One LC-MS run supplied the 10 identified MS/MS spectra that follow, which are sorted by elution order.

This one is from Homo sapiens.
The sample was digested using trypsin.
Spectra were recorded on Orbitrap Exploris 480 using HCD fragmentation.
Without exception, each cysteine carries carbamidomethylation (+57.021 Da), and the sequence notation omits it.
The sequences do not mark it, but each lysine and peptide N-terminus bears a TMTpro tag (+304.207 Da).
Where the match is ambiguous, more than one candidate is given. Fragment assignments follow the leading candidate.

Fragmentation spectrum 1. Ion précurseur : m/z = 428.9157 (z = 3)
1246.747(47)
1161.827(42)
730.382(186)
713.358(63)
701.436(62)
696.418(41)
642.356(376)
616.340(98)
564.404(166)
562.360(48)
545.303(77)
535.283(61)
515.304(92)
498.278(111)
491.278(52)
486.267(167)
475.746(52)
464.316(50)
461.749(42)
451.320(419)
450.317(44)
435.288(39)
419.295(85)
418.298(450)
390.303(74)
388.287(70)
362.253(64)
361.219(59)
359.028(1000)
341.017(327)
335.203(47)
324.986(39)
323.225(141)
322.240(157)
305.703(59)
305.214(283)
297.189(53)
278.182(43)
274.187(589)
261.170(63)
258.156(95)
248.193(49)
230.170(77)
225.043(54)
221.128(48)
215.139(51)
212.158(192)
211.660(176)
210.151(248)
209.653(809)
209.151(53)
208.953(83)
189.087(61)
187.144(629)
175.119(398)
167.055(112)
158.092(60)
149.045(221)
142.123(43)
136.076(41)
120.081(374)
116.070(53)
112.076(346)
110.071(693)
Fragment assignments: 110.071 is H immonium, 158.092 is y1-NH3, 175.119 is y1, 278.182 is b2++, 305.214 is whole tag, 335.203 is b3++, 390.303 is a1, 418.298 is b1, 545.303 is y4, 616.340 is y5, 713.358 is y6-NH3, 730.382 is y6
Candidates:
#1 IHNAELQR (confident)

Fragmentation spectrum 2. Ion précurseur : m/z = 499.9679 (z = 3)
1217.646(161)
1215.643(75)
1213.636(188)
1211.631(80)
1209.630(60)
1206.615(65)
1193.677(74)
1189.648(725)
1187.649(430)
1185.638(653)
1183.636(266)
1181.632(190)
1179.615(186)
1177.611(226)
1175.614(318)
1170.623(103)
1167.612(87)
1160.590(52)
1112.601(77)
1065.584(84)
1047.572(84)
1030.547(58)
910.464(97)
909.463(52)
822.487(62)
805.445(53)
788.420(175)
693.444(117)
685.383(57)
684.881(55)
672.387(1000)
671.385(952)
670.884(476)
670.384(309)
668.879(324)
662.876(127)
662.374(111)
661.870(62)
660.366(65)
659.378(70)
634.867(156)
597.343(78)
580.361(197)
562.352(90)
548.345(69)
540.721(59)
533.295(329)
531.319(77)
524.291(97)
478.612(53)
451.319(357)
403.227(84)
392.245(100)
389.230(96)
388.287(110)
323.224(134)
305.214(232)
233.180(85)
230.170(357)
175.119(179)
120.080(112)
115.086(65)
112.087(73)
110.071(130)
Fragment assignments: 112.087 is R-NH3 immonium, 305.214 is whole tag, 392.245 is b1, 403.227 is b4++, 451.319 is y1, 524.291 is b6++, 531.319 is b2-NH3, 548.345 is b2, 562.352 is y2-H2O, 580.361 is y2, 659.378 is b3-NH3, 693.444 is y3, 788.420 is b4-NH3, 805.445 is b4, 822.487 is y4, 1030.547 is b6-NH3, 1047.572 is b6
Candidates:
#1 SRQELEK (fairly confident)

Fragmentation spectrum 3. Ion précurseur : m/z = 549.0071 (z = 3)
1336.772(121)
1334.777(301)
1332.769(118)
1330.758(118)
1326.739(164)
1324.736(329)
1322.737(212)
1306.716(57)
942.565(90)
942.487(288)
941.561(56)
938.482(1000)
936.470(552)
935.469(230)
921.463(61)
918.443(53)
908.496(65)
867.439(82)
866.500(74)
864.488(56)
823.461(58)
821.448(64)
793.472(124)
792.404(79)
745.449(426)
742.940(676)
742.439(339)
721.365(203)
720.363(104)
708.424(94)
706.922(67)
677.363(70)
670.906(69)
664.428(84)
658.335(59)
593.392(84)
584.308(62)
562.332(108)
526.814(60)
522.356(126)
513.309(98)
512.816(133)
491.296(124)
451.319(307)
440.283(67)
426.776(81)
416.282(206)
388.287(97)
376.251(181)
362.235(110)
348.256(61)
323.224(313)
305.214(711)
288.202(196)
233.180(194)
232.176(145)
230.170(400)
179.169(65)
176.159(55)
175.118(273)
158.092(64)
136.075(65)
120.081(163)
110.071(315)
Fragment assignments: 305.214 is whole tag, 426.776 is b2++, 451.319 is y1, 491.296 is b3++, 522.356 is y2, 526.814 is b4++, 562.332 is b5++, 593.392 is y3, 664.428 is y4, 793.472 is y5, 908.496 is y6
Candidates:
#1 KDEAAAK (fairly confident)

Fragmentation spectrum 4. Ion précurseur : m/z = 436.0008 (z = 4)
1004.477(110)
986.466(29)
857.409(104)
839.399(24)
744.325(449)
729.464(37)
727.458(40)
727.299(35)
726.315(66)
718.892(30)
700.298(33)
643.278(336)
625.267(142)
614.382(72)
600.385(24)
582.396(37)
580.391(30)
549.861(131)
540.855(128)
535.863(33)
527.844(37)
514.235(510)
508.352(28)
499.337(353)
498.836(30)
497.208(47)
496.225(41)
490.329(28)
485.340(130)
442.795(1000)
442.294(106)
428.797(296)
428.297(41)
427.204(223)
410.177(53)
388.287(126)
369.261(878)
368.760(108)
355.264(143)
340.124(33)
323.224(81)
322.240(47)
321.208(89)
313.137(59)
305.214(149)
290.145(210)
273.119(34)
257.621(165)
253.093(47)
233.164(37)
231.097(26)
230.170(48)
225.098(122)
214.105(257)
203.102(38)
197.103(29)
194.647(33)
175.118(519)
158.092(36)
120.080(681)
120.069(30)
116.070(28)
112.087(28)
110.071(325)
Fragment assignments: 110.071 is H immonium, 112.087 is R-NH3 immonium, 120.080 is F immonium, 158.092 is y1-NH3, 175.118 is y1, 197.103 is internal SH-CO, 203.102 is internal TE-CO, 214.105 is y3++, 225.098 is internal SH, 231.097 is internal TE, 253.093 is internal HD, 257.621 is y4++, 273.119 is y2-NH3, 290.145 is y2, 305.214 is whole tag, 313.137 is y5-H2O++, 340.124 is internal SHD, 369.261 is b1++, 410.177 is y3-NH3, 427.204 is y3, 442.795 is b2++, 490.329 is b3-H2O++, 496.225 is y4-H2O, 497.208 is y4-NH3, 499.337 is b3++, 514.235 is y4, 540.855 is b4-H2O++, 549.861 is b4++, 614.382 is b5++, 625.267 is y5-H2O, 643.278 is y5, 726.315 is y6-H2O, 727.299 is y6-NH3, 744.325 is y6, 839.399 is y7-H2O, 857.409 is y7, 986.466 is y8-H2O, 1004.477 is y8
Candidates:
#1 KFLTESHDR (confident)

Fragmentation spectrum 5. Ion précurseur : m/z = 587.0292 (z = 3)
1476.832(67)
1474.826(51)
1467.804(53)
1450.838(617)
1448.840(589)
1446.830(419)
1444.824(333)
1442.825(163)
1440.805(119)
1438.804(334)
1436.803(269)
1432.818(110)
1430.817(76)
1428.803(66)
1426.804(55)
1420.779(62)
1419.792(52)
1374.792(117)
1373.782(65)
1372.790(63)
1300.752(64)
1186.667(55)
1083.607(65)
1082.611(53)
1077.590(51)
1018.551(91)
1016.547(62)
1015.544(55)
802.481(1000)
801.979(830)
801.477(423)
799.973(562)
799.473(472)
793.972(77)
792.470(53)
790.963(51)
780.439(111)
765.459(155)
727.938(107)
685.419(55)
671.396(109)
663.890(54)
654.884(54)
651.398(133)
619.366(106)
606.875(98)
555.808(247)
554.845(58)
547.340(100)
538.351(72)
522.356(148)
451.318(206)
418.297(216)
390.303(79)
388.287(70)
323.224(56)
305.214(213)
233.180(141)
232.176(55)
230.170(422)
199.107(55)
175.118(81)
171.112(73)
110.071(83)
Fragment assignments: 305.214 is whole tag, 390.303 is a1, 418.297 is b1, 451.318 is y1, 522.356 is y2, 547.340 is b2, 554.845 is b4++, 606.875 is y5++, 619.366 is b5++, 651.398 is y3, 654.884 is b6++, 671.396 is y6++, 780.439 is y4
Candidates:
#1 LEKEEAK (fairly confident)

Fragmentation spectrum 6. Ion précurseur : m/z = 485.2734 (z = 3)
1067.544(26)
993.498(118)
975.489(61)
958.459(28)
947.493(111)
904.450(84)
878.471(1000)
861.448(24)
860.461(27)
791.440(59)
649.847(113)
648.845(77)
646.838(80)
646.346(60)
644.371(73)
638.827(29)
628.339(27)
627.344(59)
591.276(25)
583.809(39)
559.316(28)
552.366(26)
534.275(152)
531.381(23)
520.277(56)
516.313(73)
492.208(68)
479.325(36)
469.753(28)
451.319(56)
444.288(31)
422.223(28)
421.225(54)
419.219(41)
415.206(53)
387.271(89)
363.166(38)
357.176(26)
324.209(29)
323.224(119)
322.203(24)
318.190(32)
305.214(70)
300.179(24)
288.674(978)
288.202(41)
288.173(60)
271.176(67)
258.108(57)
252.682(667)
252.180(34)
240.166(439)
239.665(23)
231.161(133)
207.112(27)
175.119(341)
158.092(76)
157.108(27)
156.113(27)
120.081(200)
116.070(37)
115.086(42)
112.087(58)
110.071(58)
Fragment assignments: 112.087 is R-NH3 immonium, 120.081 is F immonium, 157.108 is y1-H2O, 158.092 is y1-NH3, 175.119 is y1, 231.161 is b1++, 258.108 is internal QE, 271.176 is y2-NH3, 288.202 is y2, 288.674 is b2++, 305.214 is whole tag, 357.176 is internal QEV, 363.166 is internal SFQ, 387.271 is y3, 469.753 is b5++, 492.208 is internal SFQE, 516.313 is y4, 534.275 is b6++, 559.316 is b2-NH3, 583.809 is b7++, 627.344 is y5-NH3, 644.371 is y5, 646.346 is b3-NH3, 791.440 is y6, 860.461 is y7-H2O, 861.448 is y7-NH3, 878.471 is y7, 975.489 is y8-H2O, 993.498 is y8, 1067.544 is b6
Candidates:
#1 RDSFQEVLR (confident)

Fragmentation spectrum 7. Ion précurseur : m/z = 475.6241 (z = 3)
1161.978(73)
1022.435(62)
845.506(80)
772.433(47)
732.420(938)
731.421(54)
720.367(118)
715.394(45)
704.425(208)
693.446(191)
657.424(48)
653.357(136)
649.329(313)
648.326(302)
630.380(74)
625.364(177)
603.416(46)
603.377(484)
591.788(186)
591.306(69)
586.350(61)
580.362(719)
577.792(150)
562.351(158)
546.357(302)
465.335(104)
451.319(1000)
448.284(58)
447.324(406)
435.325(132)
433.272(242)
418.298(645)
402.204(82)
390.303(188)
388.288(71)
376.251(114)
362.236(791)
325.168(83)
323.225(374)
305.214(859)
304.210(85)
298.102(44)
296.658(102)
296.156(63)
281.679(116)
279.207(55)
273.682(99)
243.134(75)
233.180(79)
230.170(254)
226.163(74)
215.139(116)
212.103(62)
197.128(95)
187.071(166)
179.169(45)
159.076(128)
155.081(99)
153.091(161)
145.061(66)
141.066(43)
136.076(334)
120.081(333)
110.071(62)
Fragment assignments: 226.163 is y1++, 281.679 is y2-H2O++, 305.214 is whole tag, 390.303 is a1, 418.298 is b1, 451.319 is y1, 546.357 is b2, 562.351 is y2-H2O, 580.362 is y2, 586.350 is b3-NH3, 603.377 is b3, 693.446 is y3, 704.425 is a4, 715.394 is b4-NH3, 732.420 is b4, 845.506 is b5
Candidates:
#1 LQGELEK (fairly confident)

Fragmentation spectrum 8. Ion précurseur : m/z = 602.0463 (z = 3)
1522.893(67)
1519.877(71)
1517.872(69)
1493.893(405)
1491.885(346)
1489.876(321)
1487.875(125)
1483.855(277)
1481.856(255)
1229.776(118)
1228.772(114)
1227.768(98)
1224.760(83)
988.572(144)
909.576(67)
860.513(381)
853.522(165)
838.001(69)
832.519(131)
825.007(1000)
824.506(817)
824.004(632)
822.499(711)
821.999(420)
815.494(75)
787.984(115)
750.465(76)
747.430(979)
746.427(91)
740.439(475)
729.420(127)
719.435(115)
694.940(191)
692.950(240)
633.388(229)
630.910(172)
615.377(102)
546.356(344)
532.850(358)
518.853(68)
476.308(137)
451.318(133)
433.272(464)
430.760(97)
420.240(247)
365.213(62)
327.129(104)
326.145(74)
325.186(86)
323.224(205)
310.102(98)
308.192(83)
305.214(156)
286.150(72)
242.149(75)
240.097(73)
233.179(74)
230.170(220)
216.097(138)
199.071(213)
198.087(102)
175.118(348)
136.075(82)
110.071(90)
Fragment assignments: 175.118 is y1, 286.150 is y2-NH3, 305.214 is whole tag, 420.240 is b1, 476.308 is b3++, 532.850 is b4++, 630.910 is b6++, 692.950 is y9++, 694.940 is b7++, 740.439 is y6, 853.522 is y7
Candidates:
#1 DVKLPVQLQR (confident)

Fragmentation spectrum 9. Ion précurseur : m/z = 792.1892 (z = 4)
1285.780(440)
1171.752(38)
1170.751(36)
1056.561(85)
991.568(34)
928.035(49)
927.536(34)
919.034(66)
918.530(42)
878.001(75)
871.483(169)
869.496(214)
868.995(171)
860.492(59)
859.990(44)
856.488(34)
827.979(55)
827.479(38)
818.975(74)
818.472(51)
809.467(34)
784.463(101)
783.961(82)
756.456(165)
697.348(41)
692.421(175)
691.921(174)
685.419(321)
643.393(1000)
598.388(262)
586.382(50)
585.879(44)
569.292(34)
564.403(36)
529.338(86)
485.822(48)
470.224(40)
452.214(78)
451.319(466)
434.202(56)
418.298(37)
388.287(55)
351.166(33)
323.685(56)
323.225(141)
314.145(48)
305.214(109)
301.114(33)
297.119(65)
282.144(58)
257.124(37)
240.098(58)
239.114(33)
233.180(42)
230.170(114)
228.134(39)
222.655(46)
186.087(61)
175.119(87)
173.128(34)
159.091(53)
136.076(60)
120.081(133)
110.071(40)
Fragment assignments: 120.081 is F immonium, 186.087 is internal QG, 228.134 is internal VQ, 257.124 is internal QQ, 282.144 is internal PPS, 301.114 is internal GQD, 305.214 is whole tag, 314.145 is internal QQG, 418.298 is b1, 451.319 is y1, 470.224 is internal PPSST, 485.822 is b6++, 529.338 is b7++, 569.292 is internal PPSSTV, 585.879 is b8++, 586.382 is b8++ isotope, 598.388 is y2, 643.393 is b9++, 685.419 is y3, 691.921 is b10++, 692.421 is b10++ isotope, 756.456 is y4, 783.961 is b12++, 784.463 is b12++ isotope, 818.472 is b13-H2O++, 818.975 is b13-H2O++ isotope, 827.479 is b13++, 827.979 is b13++ isotope, 868.995 is b14-H2O++, 869.496 is b14-NH3++, 871.483 is y5, 878.001 is b14++, 918.530 is b15-H2O++, 919.034 is b15-H2O++ isotope, 927.536 is b15++, 928.035 is b15++ isotope, 991.568 is b16++, 1056.561 is y7, 1170.751 is b8, 1171.752 is b8 isotope, 1285.780 is b9
Candidates:
#1 LRSPVISIDPPSSTVQQGQDASFK (confident)

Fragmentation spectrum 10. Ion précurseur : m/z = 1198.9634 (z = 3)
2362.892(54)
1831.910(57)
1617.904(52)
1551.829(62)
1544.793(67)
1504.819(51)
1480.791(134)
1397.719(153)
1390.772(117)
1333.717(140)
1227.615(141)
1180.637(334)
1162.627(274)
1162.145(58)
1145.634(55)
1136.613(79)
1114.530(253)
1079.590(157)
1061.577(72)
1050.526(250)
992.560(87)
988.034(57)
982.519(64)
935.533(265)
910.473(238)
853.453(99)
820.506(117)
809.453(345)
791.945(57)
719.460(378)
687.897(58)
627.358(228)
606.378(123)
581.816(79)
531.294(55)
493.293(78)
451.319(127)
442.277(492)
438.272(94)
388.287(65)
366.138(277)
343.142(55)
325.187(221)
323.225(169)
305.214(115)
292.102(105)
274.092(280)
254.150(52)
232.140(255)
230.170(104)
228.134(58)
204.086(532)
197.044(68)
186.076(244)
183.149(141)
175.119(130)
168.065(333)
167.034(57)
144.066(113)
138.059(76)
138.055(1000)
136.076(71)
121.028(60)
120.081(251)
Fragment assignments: 120.081 is F immonium, 175.119 is y1, 228.134 is internal IN, 232.140 is y2, 305.214 is whole tag, 325.187 is internal PIN, 438.272 is internal PINL, 442.277 is y4, 493.293 is b2, 606.378 is b3, 627.358 is y6, 719.460 is b4, 820.506 is b5, 853.453 is y8, 910.473 is y9, 935.533 is b6, 992.560 is b7, 1050.526 is y11-CH4SO, 1061.577 is b8-H2O, 1079.590 is b8, 1114.530 is y11, 1162.627 is b9-H2O, 1180.637 is b9, 1227.615 is y12, 1333.717 is y14-CH4SO, 1390.772 is b11, 1397.719 is y14, 1480.791 is y15-CH4SO, 1504.819 is b12, 1544.793 is y15, 1551.829 is y16-CH4SO, 1617.904 is b13
Candidates:
#1 STLITDGSTPINLFNTAFGLLGM(ox)GPEGQPLGR (confident)